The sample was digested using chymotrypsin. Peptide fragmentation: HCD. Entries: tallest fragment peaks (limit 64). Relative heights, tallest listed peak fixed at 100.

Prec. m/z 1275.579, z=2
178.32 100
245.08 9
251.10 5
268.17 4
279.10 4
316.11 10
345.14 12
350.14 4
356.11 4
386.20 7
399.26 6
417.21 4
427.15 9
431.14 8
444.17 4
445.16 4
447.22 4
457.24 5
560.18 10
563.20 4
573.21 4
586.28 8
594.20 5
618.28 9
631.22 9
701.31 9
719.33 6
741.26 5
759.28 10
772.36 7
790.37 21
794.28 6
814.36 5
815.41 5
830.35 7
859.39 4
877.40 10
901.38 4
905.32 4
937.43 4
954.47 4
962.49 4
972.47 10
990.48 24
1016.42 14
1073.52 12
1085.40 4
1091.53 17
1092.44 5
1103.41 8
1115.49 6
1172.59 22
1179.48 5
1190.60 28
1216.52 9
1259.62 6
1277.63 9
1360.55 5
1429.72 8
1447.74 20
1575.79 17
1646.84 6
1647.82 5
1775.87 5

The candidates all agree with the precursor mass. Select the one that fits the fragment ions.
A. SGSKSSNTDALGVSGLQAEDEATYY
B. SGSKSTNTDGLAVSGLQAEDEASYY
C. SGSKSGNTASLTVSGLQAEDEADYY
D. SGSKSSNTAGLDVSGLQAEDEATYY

C, i.e. SGSKSGNTASLTVSGLQAEDEADYY.

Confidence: 99%
Peak labels: 245.08 -> ED internal | 251.10 -> DY-CO internal | 279.10 -> DY internal | 316.11 -> AED internal | 345.14 -> y2 | 350.14 -> ADY internal | 386.20 -> SGLQ internal | 431.14 -> DEAD internal | 444.17 -> QAED internal | 445.16 -> AEDE internal | 447.22 -> b5 | 618.28 -> b7 | 719.33 -> b8 | 772.36 -> b9-H2O | 790.37 -> b9 | 859.39 -> b10-H2O | 877.40 -> b10 | 937.43 -> b20-NH3++ | 962.49 -> a11 | 972.47 -> b11-H2O | 990.48 -> b11 | 1073.52 -> b12-H2O | 1085.40 -> y9-H2O | 1091.53 -> b12 | 1103.41 -> y9 | 1172.59 -> b13-H2O | 1190.60 -> b13 | 1259.62 -> b14-H2O | 1277.63 -> b14 | 1360.55 -> y12 | 1429.72 -> b16-H2O | 1447.74 -> b16 | 1575.79 -> b17 | 1646.84 -> b18 | 1775.87 -> b19